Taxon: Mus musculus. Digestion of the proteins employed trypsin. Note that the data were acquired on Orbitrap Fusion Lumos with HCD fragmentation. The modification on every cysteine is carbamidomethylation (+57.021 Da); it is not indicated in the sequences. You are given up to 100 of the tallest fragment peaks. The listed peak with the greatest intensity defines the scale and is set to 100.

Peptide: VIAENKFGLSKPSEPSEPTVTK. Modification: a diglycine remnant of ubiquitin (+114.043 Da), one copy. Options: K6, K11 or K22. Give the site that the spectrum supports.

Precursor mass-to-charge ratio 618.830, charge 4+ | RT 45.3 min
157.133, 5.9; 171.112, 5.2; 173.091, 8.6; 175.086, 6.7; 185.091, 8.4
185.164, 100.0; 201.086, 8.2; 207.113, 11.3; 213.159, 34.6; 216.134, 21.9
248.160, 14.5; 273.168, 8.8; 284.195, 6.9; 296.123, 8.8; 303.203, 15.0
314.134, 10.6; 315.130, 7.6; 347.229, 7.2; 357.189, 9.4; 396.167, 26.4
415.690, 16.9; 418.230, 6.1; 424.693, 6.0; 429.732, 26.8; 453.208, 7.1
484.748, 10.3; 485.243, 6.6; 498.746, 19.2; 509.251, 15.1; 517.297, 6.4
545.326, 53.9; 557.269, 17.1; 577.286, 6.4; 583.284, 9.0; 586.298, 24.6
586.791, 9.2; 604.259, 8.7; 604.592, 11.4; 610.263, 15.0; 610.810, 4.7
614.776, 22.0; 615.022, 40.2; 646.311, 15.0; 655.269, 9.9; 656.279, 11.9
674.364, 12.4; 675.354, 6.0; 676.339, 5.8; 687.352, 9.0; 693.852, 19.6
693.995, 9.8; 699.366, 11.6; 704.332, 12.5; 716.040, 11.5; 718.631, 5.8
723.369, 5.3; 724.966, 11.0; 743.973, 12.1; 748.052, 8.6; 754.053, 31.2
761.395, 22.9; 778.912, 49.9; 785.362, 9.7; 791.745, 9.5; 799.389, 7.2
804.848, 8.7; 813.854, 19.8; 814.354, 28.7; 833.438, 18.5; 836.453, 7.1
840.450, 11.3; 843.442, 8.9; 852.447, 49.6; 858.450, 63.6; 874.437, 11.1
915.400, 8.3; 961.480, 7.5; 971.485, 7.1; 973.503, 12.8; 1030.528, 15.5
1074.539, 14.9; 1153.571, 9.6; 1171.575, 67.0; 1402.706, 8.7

The modified residue is K6: VIAENK[GG]FGLSKPSEPSEPTVTK. Fits K6, not K11: y13++ at 693.852, y15++ at 778.912 and y16++ at 852.447. The modification must be on K6, not on K22, to fit y5+ at 545.326, y8+ at 858.450 and y11+ at 1171.575.

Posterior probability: 99%
Explained peaks: {"185.16": "a2+", "1171.58": "y11+", "858.45": "y8+", "545.33": "y5+", "778.91": "y15++", "852.45": "y16++", "213.16": "b2+", "754.05": "y20+++", "429.73": "y8++", "586.30": "y11++", "761.40": "y7+", "216.13": "int. SK", "693.85": "y13++", "557.27": "int. AENK[GG]", "1030.53": "y18++", "1074.54": "y10+", "248.16": "y2+", "973.50": "b8+", "674.36": "y6+", "840.45": "y8-H2O+", "314.13": "int. PSE", "1153.57": "y11-H2O+", "791.75": "y21+++", "357.19": "int. NK[GG]", "687.35": "y18+++", "843.44": "y16-H2O++", "273.17": "y5++", "296.12": "int. PSE-H2O", "173.09": "int. AE-CO", "185.09": "int. PS", "201.09": "int. AE", "315.13": "int. AEN", "347.23": "y3+", "284.20": "b3+", "485.24": "y9-H2O++", "577.29": "y11-H2O++", "171.11": "int. GL"}